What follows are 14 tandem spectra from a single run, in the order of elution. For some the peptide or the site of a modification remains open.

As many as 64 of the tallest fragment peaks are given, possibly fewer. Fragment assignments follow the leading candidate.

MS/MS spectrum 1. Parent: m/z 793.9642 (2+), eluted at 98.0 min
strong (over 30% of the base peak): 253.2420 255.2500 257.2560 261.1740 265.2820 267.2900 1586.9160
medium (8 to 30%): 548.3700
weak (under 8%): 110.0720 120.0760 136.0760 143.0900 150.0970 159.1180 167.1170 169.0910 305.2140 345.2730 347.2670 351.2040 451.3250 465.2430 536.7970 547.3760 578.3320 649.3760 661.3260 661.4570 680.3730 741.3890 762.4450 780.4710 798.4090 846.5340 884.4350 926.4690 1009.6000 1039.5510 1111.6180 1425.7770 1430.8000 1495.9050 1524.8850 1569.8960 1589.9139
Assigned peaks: 548.3700: y2 +PK[TMTpro], 661.4570: y3 +L, 846.5340: y5 +GQ, 1009.6000: y6 +Y, 465.2430: b1 +[TMTpro]-C[Carbamidomethyl], 578.3320: b2 +L, 741.3890: b3 +Y, 798.4090: b4 +G, 926.4690: b5 +Q, 1039.5510: b6 +L, 1586.9160: prec, 136.0760: Y immonium, 305.2140: whole tag
Peptide candidates:
- [TMTpro]-C[Carbamidomethyl]LYGQLPK[TMTpro] (very likely, 90%)
Explained intensity: 28% | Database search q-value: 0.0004 | Peptide ends: one end was not made by the enzyme

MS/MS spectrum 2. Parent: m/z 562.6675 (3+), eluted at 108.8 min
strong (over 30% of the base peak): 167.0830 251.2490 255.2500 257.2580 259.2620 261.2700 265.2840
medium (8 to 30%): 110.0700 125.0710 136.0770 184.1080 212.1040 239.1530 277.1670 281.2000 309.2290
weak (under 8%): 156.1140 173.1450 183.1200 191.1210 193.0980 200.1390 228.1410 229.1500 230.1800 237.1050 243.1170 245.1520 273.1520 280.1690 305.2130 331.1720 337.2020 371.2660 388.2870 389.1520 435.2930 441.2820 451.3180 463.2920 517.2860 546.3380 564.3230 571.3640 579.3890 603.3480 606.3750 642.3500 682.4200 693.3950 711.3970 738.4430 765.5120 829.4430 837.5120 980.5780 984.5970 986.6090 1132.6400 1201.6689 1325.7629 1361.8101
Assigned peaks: 451.3180: y1 +K[TMTpro], 571.3640: y5 2+, 1361.8101: y7 +GY, 212.1040: b2 +PN, 184.1080: a2, 136.0770: Y immonium, 305.2130: whole tag
Peptide candidates:
- PNIGYGSNK[TMTpro]K[TMTpro] (toss-up, 40%)
- another sequence or form (toss-up, 60%)

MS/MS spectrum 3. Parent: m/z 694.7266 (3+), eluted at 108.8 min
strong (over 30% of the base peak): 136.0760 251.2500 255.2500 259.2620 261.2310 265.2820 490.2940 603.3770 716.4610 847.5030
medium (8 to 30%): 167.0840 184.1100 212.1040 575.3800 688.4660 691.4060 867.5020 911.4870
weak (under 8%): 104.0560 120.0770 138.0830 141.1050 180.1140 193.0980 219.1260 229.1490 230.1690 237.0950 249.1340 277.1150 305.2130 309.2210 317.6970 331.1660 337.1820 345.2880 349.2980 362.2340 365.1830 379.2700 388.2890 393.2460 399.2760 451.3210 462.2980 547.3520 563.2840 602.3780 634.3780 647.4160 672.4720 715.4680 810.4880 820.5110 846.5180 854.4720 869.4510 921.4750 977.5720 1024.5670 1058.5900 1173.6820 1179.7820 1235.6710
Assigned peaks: 451.3210: y1 +K[TMTpro], 634.3780: y3 +S[Dehydrated]N, 317.6970: y3 2+, 691.4060: y4 +G, 854.4720: y5 +Y, 911.4870: y6 +G, 1024.5670: y7 +I, 1235.6710: y9 +PN, 362.2340: b1 +[TMTpro]-G, 490.2940: b2 +Q, 603.3770: b3 +I, 716.4610: b4 +L, 847.5030: b5 +M, 1058.5900: b7 +PN, 547.3520: y2-H2O, 462.2980: a2, 575.3800: a3, 688.4660: a4, 136.0760: Y immonium, 305.2130: whole tag
Peptide candidates:
- [TMTpro]-GQILMPNIGYGS[Dehydrated]NK[TMTpro] (likely, 80%)
- another sequence or form (long shot, 20%)

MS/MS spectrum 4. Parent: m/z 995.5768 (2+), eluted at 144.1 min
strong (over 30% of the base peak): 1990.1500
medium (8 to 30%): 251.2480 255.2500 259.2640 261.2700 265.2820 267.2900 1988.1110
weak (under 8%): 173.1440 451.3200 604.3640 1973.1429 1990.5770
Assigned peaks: 451.3200: y1 +K[TMTpro], 604.3640: b3 +[TMTpro]-AEV, 1990.1500: prec
Peptide candidates:
- [TMTpro]-AEVPTQLVSYFK[TMTpro] (toss-up, 60%)
- another sequence or form (toss-up, 40%)

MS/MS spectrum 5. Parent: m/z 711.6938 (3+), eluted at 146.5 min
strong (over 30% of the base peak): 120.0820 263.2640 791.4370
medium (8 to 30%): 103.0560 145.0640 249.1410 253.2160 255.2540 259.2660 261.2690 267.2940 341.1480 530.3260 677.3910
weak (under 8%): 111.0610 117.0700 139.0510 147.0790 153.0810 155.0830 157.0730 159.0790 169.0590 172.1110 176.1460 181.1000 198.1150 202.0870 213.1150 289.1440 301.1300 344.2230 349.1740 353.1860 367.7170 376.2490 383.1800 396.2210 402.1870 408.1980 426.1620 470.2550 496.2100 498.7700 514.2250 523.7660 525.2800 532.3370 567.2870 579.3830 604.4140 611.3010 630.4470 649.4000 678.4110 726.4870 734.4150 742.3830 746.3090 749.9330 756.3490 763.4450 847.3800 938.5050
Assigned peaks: 376.2490: b1 +[TMTpro]-A, 530.3260: b3 +PG, 677.3910: b4 +F, 734.4150: b5 +G, 791.4370: b6 +G, 938.5050: b7 +F, 649.4000: a4, 763.4450: a6, 120.0820: F immonium
Peptide candidates:
- [TMTpro]-APGFGGFGSSAVSGGSTAAMI (likely, 70%)
- another sequence or form (long shot, 30%)

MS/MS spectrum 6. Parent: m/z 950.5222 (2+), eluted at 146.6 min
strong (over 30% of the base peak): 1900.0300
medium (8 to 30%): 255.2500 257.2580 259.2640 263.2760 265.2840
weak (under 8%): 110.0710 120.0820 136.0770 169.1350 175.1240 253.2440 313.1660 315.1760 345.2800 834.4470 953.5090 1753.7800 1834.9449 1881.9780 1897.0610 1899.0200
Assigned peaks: 834.4470: y8, 953.5090: b5, 1900.0300: prec, 120.0820: F immonium
Peptide candidates:
- [TMTpro]-QEFMILPVGASTFR (toss-up, 60%)
- another sequence or form (toss-up, 40%)

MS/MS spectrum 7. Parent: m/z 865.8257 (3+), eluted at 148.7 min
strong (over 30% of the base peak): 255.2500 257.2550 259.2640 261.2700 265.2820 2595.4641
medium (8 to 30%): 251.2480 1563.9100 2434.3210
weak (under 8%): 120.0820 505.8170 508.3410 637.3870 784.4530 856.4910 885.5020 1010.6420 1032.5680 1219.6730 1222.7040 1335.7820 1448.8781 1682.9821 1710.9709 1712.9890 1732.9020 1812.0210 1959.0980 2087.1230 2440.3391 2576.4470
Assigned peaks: 508.3410: y2 +GK[TMTpro], 637.3870: y3 +E, 784.4530: y4 +F, 885.5020: y5 +T, 1032.5680: y6 +F, 1010.6420: b3 +[TMTpro]-C[Carbamidomethyl]LK[TMTpro], 505.8170: b3 2+, 1222.7040: b5 +PD, 1335.7820: b6 +L, 1448.8781: b7 +L, 1563.9100: b8 +D, 1710.9709: b9 +F, 1812.0210: b10 +T, 1959.0980: b11 +F, 1682.9821: a9, 2595.4641: prec, 120.0820: F immonium
Peptide candidates:
- [TMTpro]-C[Carbamidomethyl]LK[TMTpro]PDLLDFTFEGK[TMTpro] (very likely, 90%)
Explained intensity: 41% | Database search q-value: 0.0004 | Peptide ends: one end was not made by the enzyme

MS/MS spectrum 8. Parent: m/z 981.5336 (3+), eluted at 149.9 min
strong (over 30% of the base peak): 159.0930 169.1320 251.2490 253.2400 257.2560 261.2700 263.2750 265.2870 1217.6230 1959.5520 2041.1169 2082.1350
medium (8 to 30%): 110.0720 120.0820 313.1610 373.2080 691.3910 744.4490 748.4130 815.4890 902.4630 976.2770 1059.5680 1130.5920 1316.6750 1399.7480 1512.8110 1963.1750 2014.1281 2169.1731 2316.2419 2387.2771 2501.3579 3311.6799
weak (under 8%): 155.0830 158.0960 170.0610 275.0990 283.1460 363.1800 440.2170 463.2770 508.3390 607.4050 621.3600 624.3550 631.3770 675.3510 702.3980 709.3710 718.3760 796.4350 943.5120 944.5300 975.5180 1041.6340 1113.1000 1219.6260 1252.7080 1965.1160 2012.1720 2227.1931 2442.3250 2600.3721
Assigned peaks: 373.2080: y4, 718.3760: y7 +PFT, 902.4630: y9 +PS, 463.2770: b2 +[TMTpro]-SA, 631.3770: b4 +PA, 744.4490: b5 +L, 815.4890: b6 +A, 975.5180: b7 +C[Carbamidomethyl], 1217.6230: b10 +GNA, 2041.1169: b14, 1113.1000: b16 2+ +PS, 120.0820: F immonium
Peptide candidates:
- [TMTpro]-SAPALAC[Carbamidomethyl]GNAMIFK[TMTpro]PSPFTPVSA (likely, 75%)
- another sequence or form (long shot, 25%)

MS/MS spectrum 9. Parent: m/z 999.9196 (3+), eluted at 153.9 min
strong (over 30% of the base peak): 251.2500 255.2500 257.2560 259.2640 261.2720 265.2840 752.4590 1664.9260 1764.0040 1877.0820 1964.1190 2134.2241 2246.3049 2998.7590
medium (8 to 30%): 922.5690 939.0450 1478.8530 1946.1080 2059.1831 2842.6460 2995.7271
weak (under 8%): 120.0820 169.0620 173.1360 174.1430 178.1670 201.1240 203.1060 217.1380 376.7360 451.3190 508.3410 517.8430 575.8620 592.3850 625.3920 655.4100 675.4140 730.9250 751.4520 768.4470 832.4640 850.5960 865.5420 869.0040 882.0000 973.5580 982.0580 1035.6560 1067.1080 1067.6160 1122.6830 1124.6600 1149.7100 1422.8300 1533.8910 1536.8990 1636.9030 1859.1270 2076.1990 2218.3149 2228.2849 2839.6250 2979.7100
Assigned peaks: 451.3190: y1 +K[TMTpro], 508.3410: y2 +G, 751.4520: y5 +VSG, 575.8620: b5 2+, 625.3920: b6 2+ +V, 2246.3049: b16, 730.9250: b8-NH3 2+, 2228.2849: b16-H2O, 752.4590: y5 iso1
Peptide candidates:
- [TMTpro]-QEGVK[TMTpro]VMPNAIVQSVGVSGGK[TMTpro] selected as M+1 (long shot, 30%)
- [TMTpro]-PHLRNLFFRISYLIQMNVK[TMTpro] (long shot, 10%)
- another sequence or form (toss-up, 60%)
More than one peptide fits the precursor and some of the fragments.

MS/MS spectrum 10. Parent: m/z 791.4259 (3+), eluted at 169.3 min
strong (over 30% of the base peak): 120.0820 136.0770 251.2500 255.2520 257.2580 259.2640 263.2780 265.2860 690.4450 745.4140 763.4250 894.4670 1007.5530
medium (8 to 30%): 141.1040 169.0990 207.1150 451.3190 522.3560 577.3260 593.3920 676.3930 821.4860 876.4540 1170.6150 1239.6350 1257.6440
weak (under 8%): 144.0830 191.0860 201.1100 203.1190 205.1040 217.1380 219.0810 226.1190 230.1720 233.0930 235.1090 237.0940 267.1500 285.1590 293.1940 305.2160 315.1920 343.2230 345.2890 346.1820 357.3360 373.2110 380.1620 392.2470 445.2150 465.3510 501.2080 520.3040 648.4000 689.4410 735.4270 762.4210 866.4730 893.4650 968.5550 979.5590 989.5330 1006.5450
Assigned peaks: 451.3190: y1 +K[TMTpro], 522.3560: y2 +A, 593.3920: y3 +A, 690.4450: y4 +P, 821.4860: y5 +M, 968.5550: y6 +F, 392.2470: b1 +[TMTpro]-S, 520.3040: b2 +Q, 577.3260: b3 +G, 676.3930: b4 +V, 763.4250: b5 +S, 894.4670: b6 +M, 1007.5530: b7 +L, 1170.6150: b8 +Y, 1257.6440: b9 +S, 745.4140: b5-H2O, 876.4540: b6-H2O, 989.5330: b7-H2O, 1239.6350: b9-H2O, 648.4000: a4, 735.4270: a5, 866.4730: a6, 979.5590: a7, 191.0860: int(SM-CO), 219.0810: int(SM), 235.1090: int(SF), 120.0820: F immonium, 136.0770: Y immonium, 305.2160: whole tag
Peptide candidates:
- [TMTpro]-SQGVSMLYSFFMPAAK[TMTpro] (near certain, 99%)
Explained intensity: 58% | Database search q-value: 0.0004 | Peptide ends: one end was not made by the enzyme

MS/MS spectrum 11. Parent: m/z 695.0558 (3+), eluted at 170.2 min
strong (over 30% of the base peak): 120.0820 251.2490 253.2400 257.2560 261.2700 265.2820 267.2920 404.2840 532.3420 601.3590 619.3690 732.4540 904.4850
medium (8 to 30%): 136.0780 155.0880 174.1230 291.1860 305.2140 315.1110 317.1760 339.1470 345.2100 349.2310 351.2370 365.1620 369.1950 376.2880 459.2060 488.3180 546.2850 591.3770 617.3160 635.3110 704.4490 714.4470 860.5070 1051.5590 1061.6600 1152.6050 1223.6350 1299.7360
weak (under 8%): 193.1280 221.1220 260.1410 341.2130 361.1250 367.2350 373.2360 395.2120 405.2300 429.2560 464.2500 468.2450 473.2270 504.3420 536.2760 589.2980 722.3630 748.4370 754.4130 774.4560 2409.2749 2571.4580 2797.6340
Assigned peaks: 488.3180: y4, 904.4850: y8, 1051.5590: y9 +F, 1152.6050: y10 +T, 1223.6350: y11 +A, 404.2840: b1 +[TMTpro]-V, 532.3420: b2 +Q, 619.3690: b3 +S, 732.4540: b4 +L, 860.5070: b5 +Q, 601.3590: b3-H2O, 714.4470: b4-H2O, 376.2880: a1, 504.3420: a2, 591.3770: a3, 120.0820: F immonium, 305.2140: whole tag
Peptide candidates:
- [TMTpro]-VQSLQATFGT[Dehydrated]FESILR (likely, 65%)
- [TMTpro]-VQSLQATFGTFE[Dehydrated]SILR (long shot, 20%)
- another sequence or form (long shot, 15%)
The site of the modification is ambiguous.

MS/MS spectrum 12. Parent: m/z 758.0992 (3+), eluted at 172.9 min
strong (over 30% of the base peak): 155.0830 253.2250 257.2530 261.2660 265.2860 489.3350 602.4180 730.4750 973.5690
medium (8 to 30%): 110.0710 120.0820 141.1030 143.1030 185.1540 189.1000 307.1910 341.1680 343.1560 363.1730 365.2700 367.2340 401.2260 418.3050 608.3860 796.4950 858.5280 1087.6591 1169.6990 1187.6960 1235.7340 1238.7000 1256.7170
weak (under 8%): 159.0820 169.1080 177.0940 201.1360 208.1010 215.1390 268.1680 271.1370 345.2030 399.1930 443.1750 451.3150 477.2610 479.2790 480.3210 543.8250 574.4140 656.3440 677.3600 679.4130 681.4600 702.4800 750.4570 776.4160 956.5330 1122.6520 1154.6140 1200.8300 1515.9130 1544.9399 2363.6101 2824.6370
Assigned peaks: 796.4950: y8, 418.3050: b1 +[TMTpro]-L, 489.3350: b2 +A, 602.4180: b3 +L, 730.4750: b4 +Q, 858.5280: b5 +Q, 973.5690: b6 +D, 1187.6960: b8 +LT, 956.5330: b6-NH3, 1169.6990: b8-H2O, 1256.7170: b9-H2O, 574.4140: a3, 702.4800: a4, 268.1680: int(PGL), 367.2340: int(PGLV), 480.3210: int(PGLVI)
Peptide candidates:
- [TMTpro]-LALQQDLTSMAPGLVIQAV (very likely, 90%)
Explained intensity: 28% | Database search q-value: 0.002 | Peptide ends: one end was not made by the enzyme

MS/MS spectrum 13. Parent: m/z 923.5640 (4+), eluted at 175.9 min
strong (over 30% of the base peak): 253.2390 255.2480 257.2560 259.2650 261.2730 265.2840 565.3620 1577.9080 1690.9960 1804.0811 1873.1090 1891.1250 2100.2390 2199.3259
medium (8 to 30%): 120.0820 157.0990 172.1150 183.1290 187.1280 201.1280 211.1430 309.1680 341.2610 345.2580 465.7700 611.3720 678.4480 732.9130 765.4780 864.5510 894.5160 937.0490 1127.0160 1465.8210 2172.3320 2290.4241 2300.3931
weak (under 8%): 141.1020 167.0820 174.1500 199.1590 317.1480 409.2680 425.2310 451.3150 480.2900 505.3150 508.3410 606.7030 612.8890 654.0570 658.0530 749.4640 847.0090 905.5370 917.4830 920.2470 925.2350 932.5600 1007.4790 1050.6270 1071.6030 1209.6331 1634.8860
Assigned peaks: 451.3150: y1 +K[TMTpro], 508.3410: y2 +G, 565.3620: y3 +G, 678.4480: y4 +L, 765.4780: y5 +S, 864.5510: y6 +V, 611.3720: b6 2+, 732.9130: b8 2+ +EN, 1577.9080: b9 +I, 1690.9960: b10 +L, 1804.0811: b11 +L, 1891.1250: b12 +S, 1873.1090: b12-H2O, 937.0490: b12-H2O 2+
Peptide candidates:
- [TMTpro]-AK[TMTpro]DQAVENILLSPLVVASSLGLVSLGGK[TMTpro] (very likely, 90%)
Explained intensity: 39% | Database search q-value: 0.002 | Peptide ends: one end was not made by the enzyme

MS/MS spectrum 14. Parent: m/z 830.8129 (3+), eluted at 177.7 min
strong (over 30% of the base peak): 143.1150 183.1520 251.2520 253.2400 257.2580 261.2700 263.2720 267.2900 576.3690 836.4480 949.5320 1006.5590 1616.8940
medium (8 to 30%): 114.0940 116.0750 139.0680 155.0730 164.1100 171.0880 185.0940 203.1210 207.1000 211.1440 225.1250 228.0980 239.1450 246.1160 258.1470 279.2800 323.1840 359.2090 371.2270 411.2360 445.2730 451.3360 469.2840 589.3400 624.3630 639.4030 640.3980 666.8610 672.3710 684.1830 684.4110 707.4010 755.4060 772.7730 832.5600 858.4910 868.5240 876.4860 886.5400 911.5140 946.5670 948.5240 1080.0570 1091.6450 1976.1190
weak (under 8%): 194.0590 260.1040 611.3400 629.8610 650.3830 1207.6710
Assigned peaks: 576.3690: b3 +[TMTpro]-GTL, 707.4010: b4 +M, 836.4480: b5 +E, 949.5320: b6 +L, 1006.5590: b7 +G, 1616.8940: b13, 445.2730: b2-H2O, 371.2270: int(LGIS)
Peptide candidates:
- [TMTpro]-GTLMELGISPIVTSGLIMQLL (likely, 80%)
- another sequence or form (long shot, 20%)

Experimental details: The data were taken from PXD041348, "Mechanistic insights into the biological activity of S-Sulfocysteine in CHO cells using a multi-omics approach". Species sampled: Cricetulus griseus. Experimental condition: run type: fraction series; strain: CHO-K1 GS; material: cells; extract: tryptic peptides, high pH reversed-phase fraction; fraction: fraction 4. Enzymatic digestion was performed using trypsin. The measurements were made on timsTOF Pro.